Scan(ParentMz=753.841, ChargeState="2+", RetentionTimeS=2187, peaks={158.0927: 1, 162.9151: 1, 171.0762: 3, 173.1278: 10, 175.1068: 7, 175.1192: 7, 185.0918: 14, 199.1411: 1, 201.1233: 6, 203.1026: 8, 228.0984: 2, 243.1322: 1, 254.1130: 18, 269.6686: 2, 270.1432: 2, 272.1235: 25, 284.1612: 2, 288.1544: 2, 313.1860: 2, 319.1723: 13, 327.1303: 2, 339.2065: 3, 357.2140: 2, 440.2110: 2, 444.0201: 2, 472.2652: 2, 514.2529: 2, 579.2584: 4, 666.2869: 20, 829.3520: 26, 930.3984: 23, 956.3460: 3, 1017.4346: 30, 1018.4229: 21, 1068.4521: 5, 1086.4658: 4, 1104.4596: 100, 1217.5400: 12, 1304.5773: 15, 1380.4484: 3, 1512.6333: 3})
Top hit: TTSLSSTYSMEGSR 99%
Modifications: none
Calculated mass: 1505.6668 Da
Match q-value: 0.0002
Residues whose order the peaks leave open: M10-E11, G12-S13
Marked peaks: [(158.0927, "y1-NH3"), (173.1278, "int(SL-CO)"), (175.1068, "a2"), (175.1192, "y1"), (185.0918, "b2-H2O"), (201.1233, "int(SL)"), (203.1026, "b2"), (270.1432, "int(SLS-H2O)"), (272.1235, "b3-H2O"), (288.1544, "int(SLS)"), (319.1723, "y3"), (579.2584, "y5"), (666.2869, "y6"), (829.3520, "y7"), (930.3984, "y8"), (1017.4346, "y9"), (1104.4596, "y10"), (1217.5400, "y11"), (1304.5773, "y12")]

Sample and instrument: Sample details: organism: Carassius carassius. Digestion protease: trypsin. Analysis was carried out on Q Exactive.